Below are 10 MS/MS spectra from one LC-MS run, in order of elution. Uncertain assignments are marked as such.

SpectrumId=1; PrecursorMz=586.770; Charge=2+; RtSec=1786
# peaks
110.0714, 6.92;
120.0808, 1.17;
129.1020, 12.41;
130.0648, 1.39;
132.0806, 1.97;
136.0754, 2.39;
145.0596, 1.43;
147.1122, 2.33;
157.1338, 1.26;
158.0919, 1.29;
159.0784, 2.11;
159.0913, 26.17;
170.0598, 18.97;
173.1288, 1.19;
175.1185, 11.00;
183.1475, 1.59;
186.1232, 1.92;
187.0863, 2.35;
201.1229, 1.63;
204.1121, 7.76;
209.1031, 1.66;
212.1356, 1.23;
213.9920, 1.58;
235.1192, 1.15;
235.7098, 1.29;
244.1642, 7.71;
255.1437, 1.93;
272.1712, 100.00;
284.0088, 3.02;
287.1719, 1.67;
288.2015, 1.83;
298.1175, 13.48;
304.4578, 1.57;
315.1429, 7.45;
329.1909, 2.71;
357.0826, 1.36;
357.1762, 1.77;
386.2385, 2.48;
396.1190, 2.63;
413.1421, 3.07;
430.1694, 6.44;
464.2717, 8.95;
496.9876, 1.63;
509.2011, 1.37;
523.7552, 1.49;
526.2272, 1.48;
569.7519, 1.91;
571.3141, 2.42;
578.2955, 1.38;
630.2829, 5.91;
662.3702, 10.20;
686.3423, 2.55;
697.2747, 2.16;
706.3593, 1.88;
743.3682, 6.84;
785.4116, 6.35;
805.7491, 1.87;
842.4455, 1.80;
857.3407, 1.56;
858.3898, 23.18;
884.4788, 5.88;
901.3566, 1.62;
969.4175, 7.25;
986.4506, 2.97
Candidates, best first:
1. WQDIQ[+0.9840]NDPR	low
2. WQDIQN[+0.9840]DPR	low
The site of the modification is ambiguous.
Neutral mass: 1171.525 Da
Assignments (top candidate):
| m/z | ion |
|---|---|
| 175.1185 | y1 +R |
| 272.1712 | y2 +P |
| 630.2829 | y5 +Q[+0.9840]ND |
| 743.3682 | y6 +I |
| 858.3898 | y7 +D |
| 986.4506 | y8 +Q |
| 315.1429 | b2 +WQ |
| 430.1694 | b3 +D |
| 901.3566 | b7 |
| 158.0919 | y1-NH3 |
| 255.1437 | y2-NH3 |
| 969.4175 | y8-NH3 |
| 298.1175 | b2-NH3 |
| 413.1421 | b3-NH3 |
| 526.2272 | b4-NH3 |
| 357.1762 | internal-QDI |
| 159.0913 | imm. W |

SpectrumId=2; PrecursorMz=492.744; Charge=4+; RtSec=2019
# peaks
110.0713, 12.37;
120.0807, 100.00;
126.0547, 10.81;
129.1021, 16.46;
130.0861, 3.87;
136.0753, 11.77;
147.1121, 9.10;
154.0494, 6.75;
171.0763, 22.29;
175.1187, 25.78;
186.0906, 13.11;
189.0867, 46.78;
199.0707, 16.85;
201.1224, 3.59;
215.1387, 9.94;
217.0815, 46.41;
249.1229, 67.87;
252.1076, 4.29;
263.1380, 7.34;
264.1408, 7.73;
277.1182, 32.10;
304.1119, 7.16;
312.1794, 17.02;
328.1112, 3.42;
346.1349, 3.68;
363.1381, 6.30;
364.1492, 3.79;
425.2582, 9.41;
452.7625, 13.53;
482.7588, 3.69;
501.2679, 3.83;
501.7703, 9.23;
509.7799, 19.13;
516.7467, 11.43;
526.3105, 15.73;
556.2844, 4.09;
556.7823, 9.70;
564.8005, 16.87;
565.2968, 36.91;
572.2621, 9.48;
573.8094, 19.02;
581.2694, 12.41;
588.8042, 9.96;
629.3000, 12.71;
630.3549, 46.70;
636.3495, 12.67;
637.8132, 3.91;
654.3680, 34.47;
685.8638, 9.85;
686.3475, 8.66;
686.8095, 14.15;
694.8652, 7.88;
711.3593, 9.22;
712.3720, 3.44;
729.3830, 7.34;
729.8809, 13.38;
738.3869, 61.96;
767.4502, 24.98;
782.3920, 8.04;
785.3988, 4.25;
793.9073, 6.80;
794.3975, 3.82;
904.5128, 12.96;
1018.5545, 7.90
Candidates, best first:
1. FESESELQNHIQTIHR	high
Mods: none
Calculated mass: 1966.9497 Da
Intensity explained: 75%
From protein: Zinc finger protein 521 (ZNF521, Q96K83)
Neutral mass: 1966.947 Da
Stretches of unproven order: F1-E2
Assignments:
| m/z | ion |
|---|---|
| 175.1187 | y1 +R |
| 312.1794 | y2 +H |
| 425.2582 | y3 +I |
| 526.3105 | y4 +T |
| 654.3680 | y5 +Q |
| 767.4502 | y6 +I |
| 904.5128 | y7 +H |
| 452.7625 | y7++ |
| 1018.5545 | y8 +N |
| 509.7799 | y8++ |
| 573.8094 | y9++ +Q |
| 630.3549 | y10++ +L |
| 694.8652 | y11++ +E |
| 738.3869 | y12++ +S |
| 277.1182 | b2 +FE |
| 364.1492 | b3 +S |
| 636.3495 | y5-H2O |
| 501.2679 | y8-NH3++ |
| 564.8005 | y9-H2O++ |
| 565.2968 | y9-NH3++ |
| 685.8638 | y11-H2O++ |
| 729.3830 | y12-H2O++ |
| 729.8809 | y12-NH3++ |
| 793.9073 | y13-H2O++ |
| 794.3975 | y13-NH3++ |
| 346.1349 | b3-H2O |
| 249.1229 | a2 |
| 189.0867 | internal-ES-CO |
| 199.0707 | internal-ES-H2O |
| 215.1387 | internal-TI |
| 217.0815 | internal-ES |
| 252.1076 | internal-NH |
| 304.1119 | internal-SES |
| 110.0713 | imm. H |
| 120.0807 | imm. F |

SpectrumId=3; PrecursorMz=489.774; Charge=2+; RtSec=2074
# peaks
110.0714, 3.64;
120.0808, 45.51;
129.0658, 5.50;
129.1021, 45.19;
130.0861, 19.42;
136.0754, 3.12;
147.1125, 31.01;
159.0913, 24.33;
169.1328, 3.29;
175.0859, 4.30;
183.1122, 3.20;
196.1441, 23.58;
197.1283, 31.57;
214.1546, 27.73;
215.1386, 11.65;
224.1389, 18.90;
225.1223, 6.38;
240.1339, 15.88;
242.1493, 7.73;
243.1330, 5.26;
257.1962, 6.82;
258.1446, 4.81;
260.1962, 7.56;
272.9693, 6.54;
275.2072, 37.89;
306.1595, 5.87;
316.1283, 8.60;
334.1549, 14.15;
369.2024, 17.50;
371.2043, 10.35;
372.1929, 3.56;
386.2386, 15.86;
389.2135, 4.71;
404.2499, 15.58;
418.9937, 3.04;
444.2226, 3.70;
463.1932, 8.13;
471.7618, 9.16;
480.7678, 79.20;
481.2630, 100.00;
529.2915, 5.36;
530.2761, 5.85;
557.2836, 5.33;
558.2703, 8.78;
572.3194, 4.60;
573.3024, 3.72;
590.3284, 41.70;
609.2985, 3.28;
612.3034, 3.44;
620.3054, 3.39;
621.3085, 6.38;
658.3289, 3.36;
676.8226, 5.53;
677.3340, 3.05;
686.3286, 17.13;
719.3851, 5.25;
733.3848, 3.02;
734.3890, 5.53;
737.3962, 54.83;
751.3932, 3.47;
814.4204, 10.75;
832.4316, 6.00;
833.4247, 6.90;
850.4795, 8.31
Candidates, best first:
1. QLFWEKK	high
Mods: none
Calculated mass: 977.5335 Da
Intensity explained: 81%
From protein: Methyl-CpG-binding domain protein 3 (MBD3, O95983)
Neutral mass: 977.533 Da
Stretches of unproven order: none
Assignments:
| m/z | ion |
|---|---|
| 147.1125 | y1 +K |
| 275.2072 | y2 +K |
| 404.2499 | y3 +E |
| 590.3284 | y4 +W |
| 737.3962 | y5 +F |
| 369.2024 | y5++ |
| 850.4795 | y6 +L |
| 242.1493 | b2 +QL |
| 389.2135 | b3 +F |
| 832.4316 | b6 +WEK |
| 129.1021 | y1-H2O |
| 130.0861 | y1-NH3 |
| 257.1962 | y2-H2O |
| 386.2386 | y3-H2O |
| 572.3194 | y4-H2O |
| 573.3024 | y4-NH3 |
| 719.3851 | y5-H2O |
| 224.1389 | b2-H2O |
| 225.1223 | b2-NH3 |
| 371.2043 | b3-H2O |
| 372.1929 | b3-NH3 |
| 557.2836 | b4-H2O |
| 558.2703 | b4-NH3 |
| 686.3286 | b5-H2O |
| 814.4204 | b6-H2O |
| 214.1546 | a2 |
| 480.7678 | prec-H2O++ |
| 481.2630 | prec-NH3++ |
| 240.1339 | internal-EK-H2O |
| 258.1446 | internal-EK |
| 306.1595 | internal-FW-CO |
| 316.1283 | internal-WE |
| 334.1549 | internal-FW |
| 444.2226 | internal-WEK |
| 463.1932 | internal-FWE |
| 120.0808 | imm. F |
| 159.0913 | imm. W |

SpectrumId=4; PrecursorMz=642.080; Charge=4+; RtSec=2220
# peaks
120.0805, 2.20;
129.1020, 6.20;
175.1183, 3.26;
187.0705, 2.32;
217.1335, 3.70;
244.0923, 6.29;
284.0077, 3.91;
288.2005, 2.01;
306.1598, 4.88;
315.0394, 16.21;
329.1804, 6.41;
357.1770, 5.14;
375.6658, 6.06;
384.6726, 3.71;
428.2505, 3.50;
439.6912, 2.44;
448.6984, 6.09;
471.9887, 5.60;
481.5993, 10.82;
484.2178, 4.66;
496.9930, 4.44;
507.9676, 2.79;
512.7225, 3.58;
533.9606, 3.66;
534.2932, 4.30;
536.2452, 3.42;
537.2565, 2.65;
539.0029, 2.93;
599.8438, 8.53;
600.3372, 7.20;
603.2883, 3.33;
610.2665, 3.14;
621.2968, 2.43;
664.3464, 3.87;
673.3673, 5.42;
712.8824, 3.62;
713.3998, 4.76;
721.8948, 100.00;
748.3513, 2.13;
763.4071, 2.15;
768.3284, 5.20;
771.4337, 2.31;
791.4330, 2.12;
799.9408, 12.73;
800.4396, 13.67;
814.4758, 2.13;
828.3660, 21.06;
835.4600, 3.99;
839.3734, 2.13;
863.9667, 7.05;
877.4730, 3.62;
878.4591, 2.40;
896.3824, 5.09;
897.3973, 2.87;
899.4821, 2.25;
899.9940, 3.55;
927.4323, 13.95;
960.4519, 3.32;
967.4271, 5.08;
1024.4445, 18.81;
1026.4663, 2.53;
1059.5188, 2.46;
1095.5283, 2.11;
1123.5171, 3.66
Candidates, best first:
1. RAYETM[+15.9949]AGAGVPFSANGRPLASGIR	fairly high
Mods: oxidation on M6
Calculated mass: 2564.2918 Da
Intensity explained: 63%
From protein: Metastasis-associated protein MTA2 (MTA2, O94776)
Neutral mass: 2564.291 Da
Stretches of unproven order: R1-T5, S14-G23
Assignments:
| m/z | ion |
|---|---|
| 175.1183 | y1 +R |
| 288.2005 | y2 +I |
| 599.8438 | y12++ |
| 673.3673 | y13++ +F |
| 721.8948 | y14++ +P |
| 481.5993 | y14+++ |
| 771.4337 | y15++ +V |
| 799.9408 | y16++ +G |
| 835.4600 | y17++ +A |
| 863.9667 | y18++ +G |
| 899.4821 | y19++ +A |
| 621.2968 | b5 |
| 768.3284 | b6 +M[+15.9949] |
| 384.6726 | b6++ |
| 839.3734 | b7 +A |
| 896.3824 | b8 +G |
| 448.6984 | b8++ |
| 967.4271 | b9 +A |
| 484.2178 | b9++ |
| 1024.4445 | b10 +G |
| 512.7225 | b10++ |
| 1123.5171 | b11 +V |
| 712.8824 | y14-H2O++ |
| 791.4330 | y16-NH3++ |
| 603.2883 | b5-H2O |
| 375.6658 | b6-H2O++ |
| 439.6912 | b8-H2O++ |
| 960.4519 | b10-CH4SO |
| 1059.5188 | b11-CH4SO |
| 1095.5283 | a11 |
| 329.1804 | internal-LASG |
| 120.0805 | imm. F |
| 800.4396 | y16++ 13C |

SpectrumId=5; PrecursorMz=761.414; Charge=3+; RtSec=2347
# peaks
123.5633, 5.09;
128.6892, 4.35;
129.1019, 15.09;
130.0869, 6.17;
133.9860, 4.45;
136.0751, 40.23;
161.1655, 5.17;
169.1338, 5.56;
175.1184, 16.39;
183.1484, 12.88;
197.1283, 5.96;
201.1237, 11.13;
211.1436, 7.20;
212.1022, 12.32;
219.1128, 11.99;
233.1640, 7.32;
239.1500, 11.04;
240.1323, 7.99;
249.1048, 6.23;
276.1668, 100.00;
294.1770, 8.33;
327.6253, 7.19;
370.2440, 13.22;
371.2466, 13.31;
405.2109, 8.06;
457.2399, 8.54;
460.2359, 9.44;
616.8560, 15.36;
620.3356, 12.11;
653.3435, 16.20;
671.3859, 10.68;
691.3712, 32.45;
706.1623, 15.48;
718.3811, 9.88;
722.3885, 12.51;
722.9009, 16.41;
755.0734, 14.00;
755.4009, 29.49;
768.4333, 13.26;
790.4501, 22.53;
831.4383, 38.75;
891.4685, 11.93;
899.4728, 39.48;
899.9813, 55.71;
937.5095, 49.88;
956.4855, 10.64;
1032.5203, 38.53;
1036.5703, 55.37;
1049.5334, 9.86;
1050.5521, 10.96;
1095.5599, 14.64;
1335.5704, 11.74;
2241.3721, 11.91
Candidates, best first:
1. QKLNPADAPNPVVFVATKDTR via the M+1 peak	fairly high
Mods: none
Calculated mass: 2280.2226 Da
Intensity explained: 65%
From protein: Metastasis-associated protein MTA2 (MTA2, O94776)
Neutral mass: 2281.220 Da (M+1 peak)
Stretches of unproven order: Q1-L3, P5-A8, P9-N10, P11-V12, T17-D19
Assignments:
| m/z | ion |
|---|---|
| 175.1184 | y1 +R |
| 276.1668 | y2 +T |
| 620.3356 | y5 +TKD |
| 691.3712 | y6 +A |
| 790.4501 | y7 +V |
| 937.5095 | y8 +F |
| 1036.5703 | y9 +V |
| 616.8560 | y11++ +PV |
| 722.3885 | y13++ +PN |
| 899.4728 | y17++ |
| 956.4855 | y18++ +N |
| 370.2440 | b3 +QKL |
| 1049.5334 | b10 |
| 831.4383 | b16++ |
| 239.1500 | b2-H2O |
| 240.1323 | b2-NH3 |
| 1032.5203 | b10-NH3 |
| 755.0734 | prec-H2O+++ |
| 755.4009 | prec-NH3+++ |
| 169.1338 | internal-PV-CO |
| 197.1283 | internal-PV |
| 212.1022 | internal-NP |
| 899.9813 | y17++ 13C |

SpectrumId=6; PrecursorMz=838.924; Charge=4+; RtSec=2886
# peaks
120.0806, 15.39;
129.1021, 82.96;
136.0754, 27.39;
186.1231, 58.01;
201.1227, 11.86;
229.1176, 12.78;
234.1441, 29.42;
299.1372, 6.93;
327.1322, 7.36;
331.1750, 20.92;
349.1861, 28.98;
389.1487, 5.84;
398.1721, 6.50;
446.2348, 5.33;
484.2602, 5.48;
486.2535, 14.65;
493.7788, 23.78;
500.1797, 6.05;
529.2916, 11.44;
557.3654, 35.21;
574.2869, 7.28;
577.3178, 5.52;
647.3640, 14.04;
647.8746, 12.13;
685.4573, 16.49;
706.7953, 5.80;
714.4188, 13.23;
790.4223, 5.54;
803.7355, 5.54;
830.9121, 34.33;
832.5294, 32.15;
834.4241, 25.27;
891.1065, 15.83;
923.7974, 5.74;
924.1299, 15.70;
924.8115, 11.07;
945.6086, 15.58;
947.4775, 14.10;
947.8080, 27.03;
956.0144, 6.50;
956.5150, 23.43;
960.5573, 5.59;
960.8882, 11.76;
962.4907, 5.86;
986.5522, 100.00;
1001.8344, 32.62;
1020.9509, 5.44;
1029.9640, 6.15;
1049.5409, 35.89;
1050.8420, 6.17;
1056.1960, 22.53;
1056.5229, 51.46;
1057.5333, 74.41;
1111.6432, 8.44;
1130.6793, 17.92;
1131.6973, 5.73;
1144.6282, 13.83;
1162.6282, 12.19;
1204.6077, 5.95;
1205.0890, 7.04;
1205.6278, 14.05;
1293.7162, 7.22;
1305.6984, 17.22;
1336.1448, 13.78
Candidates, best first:
1. GKYYAVNFPMRDGIDDESYGQIFKPIISK via the M+1 peak	fairly high
Mods: none
Calculated mass: 3350.6645 Da
Intensity explained: 50%
From protein: Histone deacetylase 2 (HDAC2, Q92769)
Neutral mass: 3351.667 Da (M+1 peak)
Stretches of unproven order: G1-K2, V6-F8, P9-S18, G20-Q21, P25-I27, S28-K29
Assignments:
| m/z | ion |
|---|---|
| 234.1441 | y2 +SK |
| 557.3654 | y5 +PII |
| 685.4573 | y6 +K |
| 832.5294 | y7 +F |
| 945.6086 | y8 +I |
| 1130.6793 | y10 +GQ |
| 1205.0890 | y21++ |
| 803.7355 | y21+++ |
| 923.7974 | y24+++ +VNF |
| 947.4775 | y25+++ +A |
| 1001.8344 | y26+++ +Y |
| 1056.1960 | y27+++ +Y |
| 186.1231 | b2 +GK |
| 349.1861 | b3 +Y |
| 1029.9640 | b18++ |
| 129.1021 | y1-H2O |
| 331.1750 | b3-H2O |
| 1020.9509 | b18-H2O++ |
| 834.4241 | prec-NH3++++ |
| 398.1721 | internal-YYA |
| 446.2348 | internal-GQIF |
| 120.0806 | imm. F |
| 136.0754 | imm. Y |
| 924.1299 | y24+++ 13C |
| 947.8080 | y25+++ 13C |
| 1056.5229 | y27+++ 13C |

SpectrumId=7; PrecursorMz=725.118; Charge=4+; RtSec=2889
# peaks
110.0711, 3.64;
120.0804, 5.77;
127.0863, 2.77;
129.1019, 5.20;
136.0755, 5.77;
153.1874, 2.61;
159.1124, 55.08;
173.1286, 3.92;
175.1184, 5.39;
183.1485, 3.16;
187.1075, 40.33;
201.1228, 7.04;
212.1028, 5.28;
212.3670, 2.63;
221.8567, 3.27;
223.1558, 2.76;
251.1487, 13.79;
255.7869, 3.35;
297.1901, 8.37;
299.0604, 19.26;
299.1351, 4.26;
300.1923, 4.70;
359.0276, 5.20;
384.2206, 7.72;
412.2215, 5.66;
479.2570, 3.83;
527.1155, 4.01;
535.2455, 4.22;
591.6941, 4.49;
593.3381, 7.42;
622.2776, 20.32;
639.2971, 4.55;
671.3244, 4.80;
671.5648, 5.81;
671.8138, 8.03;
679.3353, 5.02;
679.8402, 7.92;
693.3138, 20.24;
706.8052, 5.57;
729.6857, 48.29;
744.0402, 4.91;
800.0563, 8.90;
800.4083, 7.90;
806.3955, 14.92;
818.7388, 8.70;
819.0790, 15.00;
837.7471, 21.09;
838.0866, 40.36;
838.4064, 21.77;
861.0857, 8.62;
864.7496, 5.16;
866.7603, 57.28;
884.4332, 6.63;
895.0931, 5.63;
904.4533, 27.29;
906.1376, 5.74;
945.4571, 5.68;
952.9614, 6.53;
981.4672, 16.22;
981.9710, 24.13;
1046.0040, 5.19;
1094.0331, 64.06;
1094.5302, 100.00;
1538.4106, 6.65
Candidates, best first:
1. SVLSGGPLPQGHEFELYEVRFHWGR	fairly high
Mods: none
Calculated mass: 2896.4409 Da
Intensity explained: 67%
From protein: Carbonic anhydrase-related protein (CA8, P35219)
Neutral mass: 2896.443 Da
Stretches of unproven order: S1-V2, G6-L8, P9-Q10, E13-E18, V19-G24
Assignments:
| m/z | ion |
|---|---|
| 175.1184 | y1 +R |
| 479.2570 | y7++ |
| 884.4332 | y13++ |
| 952.9614 | y14++ +H |
| 981.4672 | y15++ +G |
| 1094.0331 | y17++ +PQ |
| 729.6857 | y17+++ |
| 818.7388 | y20+++ +GPL |
| 837.7471 | y21+++ +G |
| 866.7603 | y22+++ +S |
| 904.4533 | y23+++ +L |
| 187.1075 | b2 +SV |
| 300.1923 | b3 +L |
| 159.1124 | a2 |
| 173.1286 | internal-LS-CO |
| 201.1228 | internal-LS |
| 212.1028 | internal-GGP |
| 299.1351 | internal-SGGP |
| 110.0711 | imm. H |
| 120.0804 | imm. F |
| 136.0755 | imm. Y |
| 819.0790 | y20+++ 13C |
| 838.0866 | y21+++ 13C |
| 981.9710 | y15++ 13C |
| 1094.5302 | y17++ 13C |

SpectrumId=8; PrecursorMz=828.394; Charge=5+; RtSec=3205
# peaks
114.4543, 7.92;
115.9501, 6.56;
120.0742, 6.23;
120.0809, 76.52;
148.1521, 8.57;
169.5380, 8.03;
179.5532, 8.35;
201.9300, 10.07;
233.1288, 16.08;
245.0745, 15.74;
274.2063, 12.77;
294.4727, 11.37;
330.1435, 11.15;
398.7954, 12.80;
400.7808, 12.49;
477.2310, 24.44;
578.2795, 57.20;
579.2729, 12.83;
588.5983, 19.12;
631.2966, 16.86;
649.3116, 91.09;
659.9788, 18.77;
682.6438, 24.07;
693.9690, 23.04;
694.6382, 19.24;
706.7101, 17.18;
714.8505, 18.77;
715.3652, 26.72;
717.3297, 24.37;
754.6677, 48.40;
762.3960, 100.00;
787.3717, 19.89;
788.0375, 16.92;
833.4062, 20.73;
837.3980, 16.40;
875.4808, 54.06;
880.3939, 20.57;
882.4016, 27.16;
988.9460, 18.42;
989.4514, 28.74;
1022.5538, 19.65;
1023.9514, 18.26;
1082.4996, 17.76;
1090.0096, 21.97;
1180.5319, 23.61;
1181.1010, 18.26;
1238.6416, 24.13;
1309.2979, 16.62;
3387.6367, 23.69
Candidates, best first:
1. [+42.0106]-SNNTSKPSHSVDAHTAEVNC[+57.0215]LSFNPYSEFILATGSADK	low
Neutral mass: 4136.934 Da
Assignments:
| m/z | ion |
|---|---|
| 477.2310 | y5 |
| 578.2795 | y6 +T |
| 649.3116 | y7 +A |
| 762.3960 | y8 +L |
| 875.4808 | y9 +I |
| 1022.5538 | y10 +F |
| 1238.6416 | y12 +SE |
| 1082.4996 | b10 |
| 631.2966 | y7-H2O |
| 330.1435 | a3 |
| 120.0809 | imm. F |

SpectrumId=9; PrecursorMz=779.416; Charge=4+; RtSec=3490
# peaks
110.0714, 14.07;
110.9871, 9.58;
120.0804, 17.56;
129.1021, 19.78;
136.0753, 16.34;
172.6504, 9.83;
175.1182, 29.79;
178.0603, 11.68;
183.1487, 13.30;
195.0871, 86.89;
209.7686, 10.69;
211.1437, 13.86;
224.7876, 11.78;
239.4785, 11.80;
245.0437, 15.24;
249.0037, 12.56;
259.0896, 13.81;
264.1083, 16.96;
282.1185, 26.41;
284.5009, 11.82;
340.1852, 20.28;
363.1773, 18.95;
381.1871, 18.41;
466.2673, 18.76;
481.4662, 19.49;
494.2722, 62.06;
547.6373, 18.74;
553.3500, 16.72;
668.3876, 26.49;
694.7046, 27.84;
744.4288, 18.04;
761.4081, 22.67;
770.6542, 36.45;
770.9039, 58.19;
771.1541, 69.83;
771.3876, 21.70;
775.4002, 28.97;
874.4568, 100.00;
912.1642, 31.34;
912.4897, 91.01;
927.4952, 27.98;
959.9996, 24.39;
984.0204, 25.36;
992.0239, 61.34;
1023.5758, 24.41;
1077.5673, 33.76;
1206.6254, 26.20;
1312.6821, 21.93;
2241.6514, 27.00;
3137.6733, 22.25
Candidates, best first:
1. GHSVLPLEEAVEGFKEQIQNQLDHLKR	fairly high
Mods: none
Calculated mass: 3113.6258 Da
Intensity explained: 50%
From protein: Zinc finger protein RFP (TRIM27, P14373)
Neutral mass: 3113.635 Da
Stretches of unproven order: G1-H2, P6-A10, G13-K15, E16-Q19, N20-L22, H24-K26
Assignments:
| m/z | ion |
|---|---|
| 175.1182 | y1 +R |
| 553.3500 | y4 +HLK |
| 668.3876 | y5 +D |
| 1023.5758 | y8 +NQL |
| 761.4081 | y12++ |
| 927.4952 | y15++ +GFK |
| 992.0239 | y16++ +E |
| 694.7046 | y17+++ +V |
| 874.4568 | y22+++ |
| 912.1642 | y23+++ +L |
| 195.0871 | b2 +GH |
| 282.1185 | b3 +S |
| 381.1871 | b4 +V |
| 494.2722 | b5 +L |
| 264.1083 | b3-H2O |
| 363.1773 | b4-H2O |
| 183.1487 | internal-LP-CO |
| 211.1437 | internal-LP |
| 259.0896 | internal-EE |
| 340.1852 | internal-PLE |
| 110.0714 | imm. H |
| 120.0804 | imm. F |

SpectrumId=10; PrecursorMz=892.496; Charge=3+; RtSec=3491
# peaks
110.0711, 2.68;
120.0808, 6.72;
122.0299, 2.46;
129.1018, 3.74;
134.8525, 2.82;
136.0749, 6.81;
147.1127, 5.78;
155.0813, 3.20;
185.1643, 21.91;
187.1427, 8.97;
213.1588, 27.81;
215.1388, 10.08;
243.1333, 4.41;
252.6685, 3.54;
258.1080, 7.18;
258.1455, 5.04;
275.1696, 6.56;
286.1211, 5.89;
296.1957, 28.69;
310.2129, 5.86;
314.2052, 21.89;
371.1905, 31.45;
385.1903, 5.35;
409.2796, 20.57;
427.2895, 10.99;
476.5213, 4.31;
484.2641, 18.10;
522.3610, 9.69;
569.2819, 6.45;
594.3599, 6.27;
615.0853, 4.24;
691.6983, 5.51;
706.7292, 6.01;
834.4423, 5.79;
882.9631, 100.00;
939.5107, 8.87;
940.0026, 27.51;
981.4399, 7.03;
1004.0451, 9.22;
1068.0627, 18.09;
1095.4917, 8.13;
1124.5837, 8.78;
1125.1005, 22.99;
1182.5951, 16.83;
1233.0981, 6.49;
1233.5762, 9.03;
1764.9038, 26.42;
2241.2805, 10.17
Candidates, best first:
1. VLTILEQIPGMVVVADKTSELYQK via the M+1 peak	fairly high
Mods: none
Calculated mass: 2673.4663 Da
Intensity explained: 71%
From protein: Putative phospholipase B-like 2 (PLBD2, Q8NHP8)
Neutral mass: 2674.466 Da (M+1 peak)
Stretches of unproven order: V1-L2, E6-Q7, G10-V14, A15-Y22
Assignments:
| m/z | ion |
|---|---|
| 147.1127 | y1 +K |
| 275.1696 | y2 +Q |
| 1182.5951 | y10 |
| 834.4423 | y15++ |
| 1764.9038 | y16 +P |
| 882.9631 | y16++ |
| 939.5107 | y17++ +I |
| 1068.0627 | y19++ +EQ |
| 1124.5837 | y20++ +L |
| 213.1588 | b2 +VL |
| 314.2052 | b3 +T |
| 427.2895 | b4 +I |
| 129.1018 | y1-H2O |
| 258.1455 | y2-NH3 |
| 296.1957 | b3-H2O |
| 409.2796 | b4-H2O |
| 522.3610 | b5-H2O |
| 185.1643 | a2 |
| 155.0813 | internal-PG |
| 187.1427 | internal-LT-CO |
| 215.1388 | internal-LT |
| 243.1333 | internal-LE |
| 258.1080 | internal-EQ |
| 286.1211 | internal-PGM |
| 371.1905 | internal-LEQ |
| 385.1903 | internal-PGMV |
| 136.0749 | imm. Y |

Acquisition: The biological source of the sample is Homo sapiens. The digestion used trypsin. Peptide fragmentation: HCD.